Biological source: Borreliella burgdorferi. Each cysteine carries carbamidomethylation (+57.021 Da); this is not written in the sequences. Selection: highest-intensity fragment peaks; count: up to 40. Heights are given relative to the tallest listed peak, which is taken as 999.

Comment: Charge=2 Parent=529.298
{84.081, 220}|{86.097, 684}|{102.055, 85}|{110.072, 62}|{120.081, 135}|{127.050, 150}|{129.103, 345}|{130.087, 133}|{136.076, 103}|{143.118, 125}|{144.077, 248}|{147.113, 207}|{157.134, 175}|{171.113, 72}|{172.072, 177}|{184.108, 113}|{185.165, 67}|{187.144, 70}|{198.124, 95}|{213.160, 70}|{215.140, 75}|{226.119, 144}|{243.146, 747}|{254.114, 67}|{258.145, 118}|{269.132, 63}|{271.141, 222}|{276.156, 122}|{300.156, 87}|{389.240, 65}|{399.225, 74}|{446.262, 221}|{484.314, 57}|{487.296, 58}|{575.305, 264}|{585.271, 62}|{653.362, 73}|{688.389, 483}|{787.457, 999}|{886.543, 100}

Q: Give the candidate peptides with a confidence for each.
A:
1. [+42.0106]-LDVIGLEEK, probability 0.90

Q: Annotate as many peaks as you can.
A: y7 787.46, imm L/I 86.10, y6 688.39, y1-H2O 129.10, y5 575.31, imm K-NH3 84.08, y1 147.11, y1-NH3 130.09, int IG-CO 143.12, y2 276.16, y2-H2O 258.15, int GLE 300.16, imm E 102.06, int IG 171.11, int VI 213.16, int VI-CO 185.17

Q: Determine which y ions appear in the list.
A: y1, y2, y5, y6 and y7.

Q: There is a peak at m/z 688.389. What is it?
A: It is y6 at m/z 688.389: the last 6 residues (IGLEEK), charge 1+.

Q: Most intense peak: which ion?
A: At m/z 787.457: y7, corresponding to the last 7 residues (VIGLEEK), charge 1+.